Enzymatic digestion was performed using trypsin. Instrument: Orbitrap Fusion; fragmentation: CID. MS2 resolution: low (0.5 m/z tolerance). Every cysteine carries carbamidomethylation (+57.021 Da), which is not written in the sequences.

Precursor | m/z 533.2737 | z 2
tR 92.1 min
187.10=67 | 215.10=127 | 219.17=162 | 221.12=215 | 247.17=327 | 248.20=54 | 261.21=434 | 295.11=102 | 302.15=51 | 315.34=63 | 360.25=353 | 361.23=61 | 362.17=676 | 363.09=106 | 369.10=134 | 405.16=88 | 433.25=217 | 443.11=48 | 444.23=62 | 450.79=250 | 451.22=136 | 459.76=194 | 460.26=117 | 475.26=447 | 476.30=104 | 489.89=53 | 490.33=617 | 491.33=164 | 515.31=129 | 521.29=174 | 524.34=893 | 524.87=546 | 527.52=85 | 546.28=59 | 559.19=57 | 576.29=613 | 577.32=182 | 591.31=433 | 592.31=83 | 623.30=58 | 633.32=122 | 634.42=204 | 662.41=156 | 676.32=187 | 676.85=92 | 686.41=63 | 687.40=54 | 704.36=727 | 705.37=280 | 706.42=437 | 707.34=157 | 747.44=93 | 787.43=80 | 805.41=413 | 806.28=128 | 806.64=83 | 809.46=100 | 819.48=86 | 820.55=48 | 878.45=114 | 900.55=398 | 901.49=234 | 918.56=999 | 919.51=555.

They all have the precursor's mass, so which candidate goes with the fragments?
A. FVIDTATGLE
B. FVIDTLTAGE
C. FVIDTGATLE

C
Match counts for b and y ions: 11 for A, 9 for B and 15 for C.

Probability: 85%
Not ruled out: VFIDTGATLE (prob. 15%)
Assigned peaks, taking the likeliest candidate: a2 219.17; b2 247.17; y2 261.21; b3 360.25; b3+i 361.23; y3 362.17; y3+i 363.09; y4 433.25; b4 475.26; b4+i 476.30; y5 490.33; y5+i 491.33; parent-H2O^2 524.34; b5 576.29; b5+i 577.32; y6 591.31; y6+i 592.31; b6 633.32; b7-H2O 686.41; b7 704.36; b7+i 705.37; y7 706.42; y7+i 707.34; b8-H2O 787.43; b8 805.41; b8+i 806.28; y8 819.48; y8+i 820.55; b9-H2O 900.55; b9-H2O+i 901.49; y9 or b9 918.56